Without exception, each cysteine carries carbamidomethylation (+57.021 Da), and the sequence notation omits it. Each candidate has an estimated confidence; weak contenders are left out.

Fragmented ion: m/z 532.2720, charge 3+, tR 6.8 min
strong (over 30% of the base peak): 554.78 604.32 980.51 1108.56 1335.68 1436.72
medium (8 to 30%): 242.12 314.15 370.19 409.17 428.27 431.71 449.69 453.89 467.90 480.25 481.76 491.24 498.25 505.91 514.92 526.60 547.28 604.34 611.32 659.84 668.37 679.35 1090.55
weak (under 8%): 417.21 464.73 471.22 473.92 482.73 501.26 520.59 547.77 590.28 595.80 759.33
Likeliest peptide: GTTQVQGGTAEHRPR, 90%
Modified residues: none; Formula: C64H107N25O23; Precursor mass error: -1.9 ppm; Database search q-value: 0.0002; Source protein: Protein TANC1 (Tanc1, Q0VGY8); Protein positions: 1702-1716; Protein's organism: Mus musculus; Residues the ladder does not order: G1-T2, G7-H12, R13-R15
Explained peaks: 1108.56 y(10), 980.51 y(9), 554.78 y(10) 2+, 1335.68 y(12), 604.32 y(11) 2+, 1436.72 y(13), 1090.55 y(10)-H2O, 659.84 y(12)-NH3 2+, 242.12 b(3)-H2O, 481.76 y(9)-H2O 2+, 526.60 precursor-NH3 3+, 428.27 y(3), 595.80 y(11)-NH3 2+

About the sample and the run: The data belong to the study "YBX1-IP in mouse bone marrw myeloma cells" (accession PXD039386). Sampled organism(s): Mus musculus. The sample: material: bone marrow myeloma cells; treatment: immunoprecipitation with anti-YBX1 antibody; extract: YBX1 immunoprecipitate, in-gel trypsin digest. Enzyme: trypsin. Run on Q Exactive HF, fragmented with CID.